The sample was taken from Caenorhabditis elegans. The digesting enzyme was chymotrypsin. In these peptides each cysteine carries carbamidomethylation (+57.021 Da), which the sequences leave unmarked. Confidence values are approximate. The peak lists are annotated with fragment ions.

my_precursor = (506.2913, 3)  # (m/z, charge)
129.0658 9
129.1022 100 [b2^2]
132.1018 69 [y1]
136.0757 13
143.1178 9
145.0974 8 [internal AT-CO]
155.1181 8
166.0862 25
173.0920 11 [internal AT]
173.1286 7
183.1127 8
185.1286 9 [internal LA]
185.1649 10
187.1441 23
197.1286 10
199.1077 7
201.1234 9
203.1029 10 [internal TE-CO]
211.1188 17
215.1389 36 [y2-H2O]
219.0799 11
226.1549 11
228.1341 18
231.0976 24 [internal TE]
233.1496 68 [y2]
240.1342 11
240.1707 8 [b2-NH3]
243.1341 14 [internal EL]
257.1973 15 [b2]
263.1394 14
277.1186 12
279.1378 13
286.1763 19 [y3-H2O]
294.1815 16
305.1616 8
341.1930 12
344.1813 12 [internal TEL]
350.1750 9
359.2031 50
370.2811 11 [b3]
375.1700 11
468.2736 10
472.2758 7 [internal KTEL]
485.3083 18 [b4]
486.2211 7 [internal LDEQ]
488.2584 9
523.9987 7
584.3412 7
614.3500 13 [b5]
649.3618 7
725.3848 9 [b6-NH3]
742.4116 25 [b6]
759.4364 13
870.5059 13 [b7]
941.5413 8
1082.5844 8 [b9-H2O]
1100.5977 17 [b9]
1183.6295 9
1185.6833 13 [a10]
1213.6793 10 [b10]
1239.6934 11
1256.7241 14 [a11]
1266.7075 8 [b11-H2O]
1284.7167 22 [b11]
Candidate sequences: {"KKLDEQKTELATL": "secure, 99%"}
Specificity: one end was not made by the enzyme; Order not fixed by the main ion series: T8-E9